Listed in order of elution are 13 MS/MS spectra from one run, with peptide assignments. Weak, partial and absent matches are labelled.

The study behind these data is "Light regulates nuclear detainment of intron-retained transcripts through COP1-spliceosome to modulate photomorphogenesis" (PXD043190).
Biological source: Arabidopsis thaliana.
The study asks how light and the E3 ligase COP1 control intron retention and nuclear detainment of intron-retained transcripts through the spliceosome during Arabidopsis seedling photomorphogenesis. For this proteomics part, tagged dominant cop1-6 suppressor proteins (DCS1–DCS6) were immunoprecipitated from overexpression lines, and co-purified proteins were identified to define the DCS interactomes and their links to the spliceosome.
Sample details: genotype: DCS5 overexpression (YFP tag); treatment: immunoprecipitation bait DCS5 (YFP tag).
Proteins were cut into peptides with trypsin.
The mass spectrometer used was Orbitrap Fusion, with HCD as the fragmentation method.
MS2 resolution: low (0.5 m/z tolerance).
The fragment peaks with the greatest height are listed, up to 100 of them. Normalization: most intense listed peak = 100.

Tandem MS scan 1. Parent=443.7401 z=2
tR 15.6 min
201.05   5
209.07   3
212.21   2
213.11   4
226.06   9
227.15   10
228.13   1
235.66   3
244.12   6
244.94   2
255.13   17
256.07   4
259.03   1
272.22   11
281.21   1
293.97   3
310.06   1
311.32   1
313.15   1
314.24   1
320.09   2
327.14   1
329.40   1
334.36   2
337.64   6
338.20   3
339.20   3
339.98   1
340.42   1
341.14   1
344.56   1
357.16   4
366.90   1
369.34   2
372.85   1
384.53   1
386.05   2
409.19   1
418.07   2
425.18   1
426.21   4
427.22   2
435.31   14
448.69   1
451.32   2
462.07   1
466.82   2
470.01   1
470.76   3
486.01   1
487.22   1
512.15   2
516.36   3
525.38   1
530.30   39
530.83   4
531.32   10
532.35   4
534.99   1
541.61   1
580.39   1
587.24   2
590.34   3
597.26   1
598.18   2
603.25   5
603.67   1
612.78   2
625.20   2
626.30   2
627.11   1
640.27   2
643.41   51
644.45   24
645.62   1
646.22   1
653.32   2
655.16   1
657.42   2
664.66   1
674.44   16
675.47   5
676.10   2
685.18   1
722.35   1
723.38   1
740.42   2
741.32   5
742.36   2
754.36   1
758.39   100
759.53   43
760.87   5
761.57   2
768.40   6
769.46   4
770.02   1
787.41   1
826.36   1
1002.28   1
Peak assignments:
  272.22 y2
  530.30 y5
  643.41 y6
  758.39 y7
  244.12 b2
  357.16 b3
  255.13 y2-NH3
  626.30 y6-NH3
  740.42 y7-H2O
  741.32 y7-NH3
  226.06 b2-H2O
  227.15 b2-NH3
  644.45 y6 iso1
  742.36 y7-NH3 iso1
  759.53 y7 iso1
Proposed sequence: KDISGNPR
P(correct): 85%
Molecular formula: C36H63N13O13
Mass error: -1.3 ppm
Cleavages seen: 4 of 7
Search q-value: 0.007

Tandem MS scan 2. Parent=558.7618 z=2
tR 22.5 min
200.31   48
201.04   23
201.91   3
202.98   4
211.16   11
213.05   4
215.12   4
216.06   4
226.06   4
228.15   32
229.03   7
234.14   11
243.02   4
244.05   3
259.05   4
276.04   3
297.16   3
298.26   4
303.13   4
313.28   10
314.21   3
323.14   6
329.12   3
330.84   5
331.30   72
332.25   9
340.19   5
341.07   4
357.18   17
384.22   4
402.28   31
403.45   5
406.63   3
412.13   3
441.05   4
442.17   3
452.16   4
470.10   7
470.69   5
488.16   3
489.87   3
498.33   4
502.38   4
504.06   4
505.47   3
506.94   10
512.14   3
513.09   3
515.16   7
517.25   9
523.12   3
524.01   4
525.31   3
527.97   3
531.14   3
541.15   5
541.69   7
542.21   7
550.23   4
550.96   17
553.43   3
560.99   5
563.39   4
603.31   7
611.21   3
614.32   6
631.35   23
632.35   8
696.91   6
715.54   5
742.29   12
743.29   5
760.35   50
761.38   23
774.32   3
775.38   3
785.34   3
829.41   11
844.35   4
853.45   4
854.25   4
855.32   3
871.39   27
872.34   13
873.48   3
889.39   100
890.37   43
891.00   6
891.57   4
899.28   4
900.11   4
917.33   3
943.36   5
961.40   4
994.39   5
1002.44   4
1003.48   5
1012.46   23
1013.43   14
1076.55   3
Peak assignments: -
Proposed sequence: none found

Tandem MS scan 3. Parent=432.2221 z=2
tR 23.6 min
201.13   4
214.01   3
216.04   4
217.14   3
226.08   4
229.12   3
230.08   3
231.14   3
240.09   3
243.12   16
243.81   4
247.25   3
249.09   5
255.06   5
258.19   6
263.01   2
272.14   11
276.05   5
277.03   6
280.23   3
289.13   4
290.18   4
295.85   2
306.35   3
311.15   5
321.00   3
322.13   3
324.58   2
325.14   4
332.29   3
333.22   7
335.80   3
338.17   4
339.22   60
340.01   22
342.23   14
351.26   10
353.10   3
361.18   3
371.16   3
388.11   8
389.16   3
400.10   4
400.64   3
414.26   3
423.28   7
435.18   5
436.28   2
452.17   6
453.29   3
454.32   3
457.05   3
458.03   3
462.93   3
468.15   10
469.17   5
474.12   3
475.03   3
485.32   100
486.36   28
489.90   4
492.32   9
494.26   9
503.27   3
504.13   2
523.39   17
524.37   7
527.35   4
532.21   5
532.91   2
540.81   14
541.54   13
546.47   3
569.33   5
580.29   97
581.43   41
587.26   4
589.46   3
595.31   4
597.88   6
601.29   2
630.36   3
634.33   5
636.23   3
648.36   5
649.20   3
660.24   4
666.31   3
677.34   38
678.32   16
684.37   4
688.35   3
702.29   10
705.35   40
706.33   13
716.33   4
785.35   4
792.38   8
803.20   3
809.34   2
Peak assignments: -
Proposed sequence: no peptide assigned

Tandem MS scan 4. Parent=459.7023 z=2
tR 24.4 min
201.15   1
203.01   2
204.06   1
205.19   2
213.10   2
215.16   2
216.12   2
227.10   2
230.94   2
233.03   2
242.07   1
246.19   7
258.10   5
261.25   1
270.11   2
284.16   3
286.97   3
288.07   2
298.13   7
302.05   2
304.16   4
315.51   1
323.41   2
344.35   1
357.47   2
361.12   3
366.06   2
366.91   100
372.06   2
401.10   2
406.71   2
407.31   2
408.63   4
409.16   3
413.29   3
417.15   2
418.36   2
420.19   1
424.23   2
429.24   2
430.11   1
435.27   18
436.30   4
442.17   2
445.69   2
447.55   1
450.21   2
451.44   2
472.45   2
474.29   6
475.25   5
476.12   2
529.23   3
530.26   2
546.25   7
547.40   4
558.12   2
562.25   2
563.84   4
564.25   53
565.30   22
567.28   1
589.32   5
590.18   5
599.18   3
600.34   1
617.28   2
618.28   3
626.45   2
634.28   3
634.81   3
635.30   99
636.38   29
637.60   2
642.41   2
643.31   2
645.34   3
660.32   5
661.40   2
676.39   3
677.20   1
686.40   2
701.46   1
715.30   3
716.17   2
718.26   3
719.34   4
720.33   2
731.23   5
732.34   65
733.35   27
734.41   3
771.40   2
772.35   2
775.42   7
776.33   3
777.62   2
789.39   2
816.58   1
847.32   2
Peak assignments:
  304.16 y2
  435.27 y3
  564.25 y4
  635.30 y5
  732.34 y6
  366.91 y6^2
  284.16 b3
  546.25 y4-H2O
  618.28 y5-NH3
  715.30 y6-NH3
  436.30 y3 iso1
  565.30 y4 iso1
  636.38 y5 iso1
  733.35 y6 iso1
Proposed sequence: ADPAEMER
P(correct): 95%
Molecular formula: C36H59N11O15S
Mass error: -1.3 ppm
Cleavages seen: 5 of 7
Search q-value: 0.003

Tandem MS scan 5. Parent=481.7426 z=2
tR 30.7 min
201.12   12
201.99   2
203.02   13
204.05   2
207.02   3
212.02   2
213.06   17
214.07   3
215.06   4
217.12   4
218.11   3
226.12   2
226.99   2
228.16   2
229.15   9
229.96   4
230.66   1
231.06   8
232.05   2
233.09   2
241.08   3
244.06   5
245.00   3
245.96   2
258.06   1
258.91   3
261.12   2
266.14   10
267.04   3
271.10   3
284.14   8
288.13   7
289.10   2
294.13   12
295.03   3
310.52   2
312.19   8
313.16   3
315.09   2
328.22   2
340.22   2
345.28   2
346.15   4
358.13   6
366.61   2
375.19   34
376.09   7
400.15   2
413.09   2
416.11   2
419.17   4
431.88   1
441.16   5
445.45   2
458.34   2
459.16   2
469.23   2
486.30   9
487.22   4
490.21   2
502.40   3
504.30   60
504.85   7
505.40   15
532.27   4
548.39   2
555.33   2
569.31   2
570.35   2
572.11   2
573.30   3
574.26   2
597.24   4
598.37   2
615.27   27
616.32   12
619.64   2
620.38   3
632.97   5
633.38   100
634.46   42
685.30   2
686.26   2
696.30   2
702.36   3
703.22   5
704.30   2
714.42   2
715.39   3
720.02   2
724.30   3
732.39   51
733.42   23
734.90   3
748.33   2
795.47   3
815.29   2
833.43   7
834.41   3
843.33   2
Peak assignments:
  288.13 y2
  375.19 y3
  504.30 y4
  633.38 y5
  732.39 y6
  833.43 y7
  231.06 b2
  459.16 b4
  486.30 y4-H2O
  615.27 y5-H2O
  714.42 y6-H2O
  715.39 y6-NH3
  213.06 b2-H2O
  312.19 b3-H2O
  441.16 b4-H2O
  203.02 a2
  376.09 y3 iso1
  634.46 y5 iso1
  733.42 y6 iso1
  834.41 y7 iso1
Proposed sequence: ETVEESLR
P(correct): 95%
Molecular formula: C39H67N11O17
Mass error: -1.0 ppm
Cleavages seen: 6 of 7
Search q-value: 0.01

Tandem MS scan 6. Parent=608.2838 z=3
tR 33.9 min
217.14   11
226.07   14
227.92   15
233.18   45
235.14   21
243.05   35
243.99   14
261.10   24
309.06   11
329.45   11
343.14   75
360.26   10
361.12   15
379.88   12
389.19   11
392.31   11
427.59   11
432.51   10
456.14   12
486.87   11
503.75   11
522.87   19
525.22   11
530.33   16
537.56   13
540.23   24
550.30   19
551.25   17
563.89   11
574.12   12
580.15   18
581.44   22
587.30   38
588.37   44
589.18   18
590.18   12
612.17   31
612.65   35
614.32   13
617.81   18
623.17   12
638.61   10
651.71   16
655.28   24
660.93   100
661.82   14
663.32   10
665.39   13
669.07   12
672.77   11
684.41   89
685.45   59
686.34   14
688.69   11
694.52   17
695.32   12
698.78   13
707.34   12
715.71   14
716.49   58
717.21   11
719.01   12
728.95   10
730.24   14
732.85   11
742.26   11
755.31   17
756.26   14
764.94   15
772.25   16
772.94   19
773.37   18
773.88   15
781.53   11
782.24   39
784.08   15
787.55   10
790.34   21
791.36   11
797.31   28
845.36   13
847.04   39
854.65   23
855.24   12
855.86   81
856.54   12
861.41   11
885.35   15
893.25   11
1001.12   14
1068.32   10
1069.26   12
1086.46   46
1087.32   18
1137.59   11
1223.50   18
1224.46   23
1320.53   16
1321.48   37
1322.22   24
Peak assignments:
  540.23 y4
  655.28 y5
  885.35 y7
  1086.46 y9
  1223.50 y10
  612.65 y10^2
  1320.53 y11
  660.93 y11^2
  782.24 y13^2
  855.86 y14^2
  261.10 b2
  243.05 b2-H2O
  233.18 a2
  1087.32 y9 iso1
Proposed sequence: LFNQPHSNTEDYTTR
P(correct): 90%
Molecular formula: C78H115N23O28
Mass error: +0.8 ppm
Cleavages seen: 8 of 14
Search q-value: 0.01

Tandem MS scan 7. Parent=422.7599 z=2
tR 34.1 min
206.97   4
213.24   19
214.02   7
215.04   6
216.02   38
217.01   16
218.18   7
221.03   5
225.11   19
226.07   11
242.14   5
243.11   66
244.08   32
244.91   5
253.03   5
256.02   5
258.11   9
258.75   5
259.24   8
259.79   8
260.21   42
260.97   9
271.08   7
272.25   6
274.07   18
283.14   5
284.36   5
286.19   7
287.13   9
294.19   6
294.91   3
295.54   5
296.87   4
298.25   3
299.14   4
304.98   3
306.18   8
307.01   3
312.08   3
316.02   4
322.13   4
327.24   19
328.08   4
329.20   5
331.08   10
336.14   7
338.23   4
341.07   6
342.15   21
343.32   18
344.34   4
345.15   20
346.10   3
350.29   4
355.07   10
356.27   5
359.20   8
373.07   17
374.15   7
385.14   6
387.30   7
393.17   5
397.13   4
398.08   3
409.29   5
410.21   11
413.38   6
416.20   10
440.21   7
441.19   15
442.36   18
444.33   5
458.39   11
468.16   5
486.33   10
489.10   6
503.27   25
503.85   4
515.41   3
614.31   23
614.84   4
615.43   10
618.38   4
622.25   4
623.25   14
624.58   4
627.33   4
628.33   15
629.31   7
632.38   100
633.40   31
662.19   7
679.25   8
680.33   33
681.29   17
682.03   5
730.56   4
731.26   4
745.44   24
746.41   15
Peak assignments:
  260.21 y2
  359.20 y3
  416.20 y4
  503.27 y5
  632.38 y6
  745.44 y7
  213.24 b2
  342.15 b3
  242.14 y2-H2O
  614.31 y6-H2O
  680.33 b7-H2O
  486.33 b5 or y5-NH3
  633.40 y6 iso1
  681.29 b7-H2O iso1
  746.41 y7 iso1
Proposed sequence: VIESGVLK
P(correct): 90%
Molecular formula: C38H69N9O12
Mass error: -1.6 ppm
Cleavages seen: 6 of 7
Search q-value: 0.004

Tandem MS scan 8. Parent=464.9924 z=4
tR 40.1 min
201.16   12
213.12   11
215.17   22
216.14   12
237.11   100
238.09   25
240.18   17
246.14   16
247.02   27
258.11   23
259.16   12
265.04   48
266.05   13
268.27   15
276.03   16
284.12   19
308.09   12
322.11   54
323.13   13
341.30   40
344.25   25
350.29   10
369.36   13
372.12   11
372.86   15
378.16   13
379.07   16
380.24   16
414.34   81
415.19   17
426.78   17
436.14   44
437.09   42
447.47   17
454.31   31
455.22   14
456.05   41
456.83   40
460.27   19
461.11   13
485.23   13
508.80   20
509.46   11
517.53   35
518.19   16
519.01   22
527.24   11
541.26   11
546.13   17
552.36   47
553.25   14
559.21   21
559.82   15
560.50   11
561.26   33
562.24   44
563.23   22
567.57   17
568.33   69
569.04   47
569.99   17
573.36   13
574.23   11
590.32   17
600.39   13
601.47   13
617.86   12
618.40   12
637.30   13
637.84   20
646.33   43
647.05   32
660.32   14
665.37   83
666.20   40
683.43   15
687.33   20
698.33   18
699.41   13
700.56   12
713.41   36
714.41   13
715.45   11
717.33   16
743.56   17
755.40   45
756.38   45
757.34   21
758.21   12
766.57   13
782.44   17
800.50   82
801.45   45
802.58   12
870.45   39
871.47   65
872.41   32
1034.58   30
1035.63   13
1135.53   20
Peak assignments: -
Proposed sequence: unassigned

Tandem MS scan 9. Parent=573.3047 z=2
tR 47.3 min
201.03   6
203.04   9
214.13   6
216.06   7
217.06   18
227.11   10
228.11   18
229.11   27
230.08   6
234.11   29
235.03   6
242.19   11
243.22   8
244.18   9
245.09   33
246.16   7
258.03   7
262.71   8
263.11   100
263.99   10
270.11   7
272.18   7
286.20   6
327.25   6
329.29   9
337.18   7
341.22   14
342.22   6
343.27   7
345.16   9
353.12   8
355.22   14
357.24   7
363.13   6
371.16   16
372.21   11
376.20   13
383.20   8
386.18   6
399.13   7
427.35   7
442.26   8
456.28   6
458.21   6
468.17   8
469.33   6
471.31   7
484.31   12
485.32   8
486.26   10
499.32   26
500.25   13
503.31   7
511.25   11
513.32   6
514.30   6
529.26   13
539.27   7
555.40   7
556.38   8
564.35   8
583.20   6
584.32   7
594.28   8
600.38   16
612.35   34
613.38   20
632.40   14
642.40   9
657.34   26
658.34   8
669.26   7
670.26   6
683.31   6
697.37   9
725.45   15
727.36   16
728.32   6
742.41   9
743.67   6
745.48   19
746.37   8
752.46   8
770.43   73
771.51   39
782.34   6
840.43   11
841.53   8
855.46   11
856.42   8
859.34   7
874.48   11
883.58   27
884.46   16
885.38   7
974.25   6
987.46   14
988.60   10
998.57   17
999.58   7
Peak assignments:
  263.11 y2
  376.20 y3
  874.48 y8
  987.46 y9
  272.18 b3
  529.26 b5
  600.38 b6
  657.34 b7
  770.43 b8
  883.58 b9
  998.57 b10
  245.09 y2-H2O
  471.31 y4-H2O
  383.20 b4-NH3
  511.25 b5-H2O
  752.46 b8-H2O
  244.18 a3
  742.41 a8
  564.35 precursor-H2O^2
  658.34 b7 iso1
  771.51 b8 iso1
  884.46 b9 iso1
  988.60 y9 iso1
  999.58 b10 iso1
Proposed sequence: SALKEAGLLDE
P(correct): 95%
Molecular formula: C49H84N12O19
Mass error: -2.4 ppm
Cleavages seen: 8 of 10
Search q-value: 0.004

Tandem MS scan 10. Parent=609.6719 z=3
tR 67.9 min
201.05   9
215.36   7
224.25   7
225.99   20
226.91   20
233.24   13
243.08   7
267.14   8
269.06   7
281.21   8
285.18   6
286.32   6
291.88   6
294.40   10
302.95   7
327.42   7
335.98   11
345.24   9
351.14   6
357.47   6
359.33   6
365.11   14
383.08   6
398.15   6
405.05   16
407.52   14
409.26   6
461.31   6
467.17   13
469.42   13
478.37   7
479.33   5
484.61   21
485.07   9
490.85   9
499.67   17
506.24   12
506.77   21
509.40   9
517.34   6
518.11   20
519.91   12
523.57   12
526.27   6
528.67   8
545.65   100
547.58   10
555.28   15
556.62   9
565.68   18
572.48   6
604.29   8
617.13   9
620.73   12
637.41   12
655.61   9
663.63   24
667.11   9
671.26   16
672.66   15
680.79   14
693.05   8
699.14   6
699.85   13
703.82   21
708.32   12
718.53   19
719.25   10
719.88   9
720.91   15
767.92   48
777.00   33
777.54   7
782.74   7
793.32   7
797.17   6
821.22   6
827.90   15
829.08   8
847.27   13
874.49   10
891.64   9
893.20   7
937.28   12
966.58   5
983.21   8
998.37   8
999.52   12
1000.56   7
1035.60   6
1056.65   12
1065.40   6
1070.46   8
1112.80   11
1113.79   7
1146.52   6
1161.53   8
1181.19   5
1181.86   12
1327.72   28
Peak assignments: -
Proposed sequence: unknown

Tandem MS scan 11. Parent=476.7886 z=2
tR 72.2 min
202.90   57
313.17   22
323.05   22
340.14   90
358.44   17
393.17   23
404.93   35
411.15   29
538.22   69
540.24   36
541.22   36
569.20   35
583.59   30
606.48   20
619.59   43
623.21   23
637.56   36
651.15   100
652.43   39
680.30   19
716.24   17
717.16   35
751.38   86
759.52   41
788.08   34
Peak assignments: -
Proposed sequence: no confident match

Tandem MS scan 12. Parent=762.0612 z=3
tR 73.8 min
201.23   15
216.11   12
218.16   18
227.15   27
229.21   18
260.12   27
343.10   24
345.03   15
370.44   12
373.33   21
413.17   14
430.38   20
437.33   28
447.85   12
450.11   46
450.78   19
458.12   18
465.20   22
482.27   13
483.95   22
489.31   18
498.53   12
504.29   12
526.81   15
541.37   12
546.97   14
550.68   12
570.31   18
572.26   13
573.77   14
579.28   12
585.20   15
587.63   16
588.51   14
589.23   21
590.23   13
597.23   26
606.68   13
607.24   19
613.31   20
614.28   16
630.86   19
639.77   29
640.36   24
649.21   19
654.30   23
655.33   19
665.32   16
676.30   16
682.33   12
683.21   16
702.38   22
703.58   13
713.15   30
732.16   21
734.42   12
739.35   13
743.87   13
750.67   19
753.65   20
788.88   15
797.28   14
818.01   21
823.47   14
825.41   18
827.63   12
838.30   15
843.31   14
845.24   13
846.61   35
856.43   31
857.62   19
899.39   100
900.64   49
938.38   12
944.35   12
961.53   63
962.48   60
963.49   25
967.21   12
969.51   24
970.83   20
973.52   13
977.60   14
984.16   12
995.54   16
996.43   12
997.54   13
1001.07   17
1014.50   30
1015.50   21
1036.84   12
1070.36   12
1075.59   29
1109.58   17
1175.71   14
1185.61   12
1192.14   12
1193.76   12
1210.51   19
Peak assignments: -
Proposed sequence: no reliable match

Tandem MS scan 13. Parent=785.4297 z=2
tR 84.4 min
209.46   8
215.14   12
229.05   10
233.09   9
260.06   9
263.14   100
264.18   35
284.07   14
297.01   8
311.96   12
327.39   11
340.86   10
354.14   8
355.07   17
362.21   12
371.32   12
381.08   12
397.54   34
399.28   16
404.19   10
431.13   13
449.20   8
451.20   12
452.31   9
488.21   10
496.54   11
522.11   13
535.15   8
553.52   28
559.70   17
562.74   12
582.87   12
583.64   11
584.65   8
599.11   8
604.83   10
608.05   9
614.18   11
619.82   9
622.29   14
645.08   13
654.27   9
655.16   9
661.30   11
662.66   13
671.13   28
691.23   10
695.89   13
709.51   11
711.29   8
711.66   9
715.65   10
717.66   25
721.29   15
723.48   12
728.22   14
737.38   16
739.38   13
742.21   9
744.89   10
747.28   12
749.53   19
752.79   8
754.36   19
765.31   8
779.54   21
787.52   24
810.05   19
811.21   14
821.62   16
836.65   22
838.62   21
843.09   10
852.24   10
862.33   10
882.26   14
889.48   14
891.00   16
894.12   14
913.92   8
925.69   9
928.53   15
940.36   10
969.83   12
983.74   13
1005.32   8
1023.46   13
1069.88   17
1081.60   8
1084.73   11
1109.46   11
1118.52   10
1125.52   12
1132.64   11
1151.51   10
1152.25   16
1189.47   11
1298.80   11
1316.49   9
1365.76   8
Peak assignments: -
Proposed sequence: no peptide assigned